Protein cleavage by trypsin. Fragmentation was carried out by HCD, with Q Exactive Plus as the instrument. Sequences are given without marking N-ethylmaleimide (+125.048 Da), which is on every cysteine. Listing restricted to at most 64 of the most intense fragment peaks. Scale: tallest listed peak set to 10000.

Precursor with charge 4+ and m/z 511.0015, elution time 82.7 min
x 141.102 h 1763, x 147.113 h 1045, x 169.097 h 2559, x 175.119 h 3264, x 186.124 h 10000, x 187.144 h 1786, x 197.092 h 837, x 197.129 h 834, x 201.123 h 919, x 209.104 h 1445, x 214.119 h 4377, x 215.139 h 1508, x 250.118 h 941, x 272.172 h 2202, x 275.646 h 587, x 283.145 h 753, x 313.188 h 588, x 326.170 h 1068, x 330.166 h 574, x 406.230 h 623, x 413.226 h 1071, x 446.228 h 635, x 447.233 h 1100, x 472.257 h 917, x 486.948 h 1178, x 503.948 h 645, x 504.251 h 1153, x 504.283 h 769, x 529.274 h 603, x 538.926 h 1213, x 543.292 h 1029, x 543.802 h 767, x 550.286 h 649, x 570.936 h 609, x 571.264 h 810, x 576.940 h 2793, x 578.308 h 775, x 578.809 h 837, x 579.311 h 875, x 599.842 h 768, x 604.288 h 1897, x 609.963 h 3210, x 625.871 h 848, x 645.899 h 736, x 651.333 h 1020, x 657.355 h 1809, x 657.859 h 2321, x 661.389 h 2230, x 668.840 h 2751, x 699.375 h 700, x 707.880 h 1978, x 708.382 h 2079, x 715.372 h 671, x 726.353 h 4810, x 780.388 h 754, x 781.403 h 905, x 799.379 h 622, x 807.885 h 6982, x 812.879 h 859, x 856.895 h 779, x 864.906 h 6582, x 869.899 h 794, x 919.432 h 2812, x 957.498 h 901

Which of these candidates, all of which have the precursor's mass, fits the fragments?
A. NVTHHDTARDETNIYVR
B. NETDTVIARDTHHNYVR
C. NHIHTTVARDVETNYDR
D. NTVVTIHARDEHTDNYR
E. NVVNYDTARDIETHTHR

E, which is NVVNYDTARDIETHTHR.

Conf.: very high, 99%
Matched peaks: y1 (175.119), a2 (186.124), b2-NH3 (197.092), b2 (214.119), y4^2+ (275.646), b3 (313.188), y5^2+ (326.170), y3 (413.226), y11^3+ (446.228), y7^2+ (447.233), y13^3+ (538.926), y4 (550.286), y14^3+ (576.940), y15^3+ (609.963), y5 (651.333), y11^2+ (668.840), y12^2+ (726.353), y13-NH3^2+ (799.379), y13^2+ (807.885), b15-NH3^2+ (856.895), y14^2+ (864.906)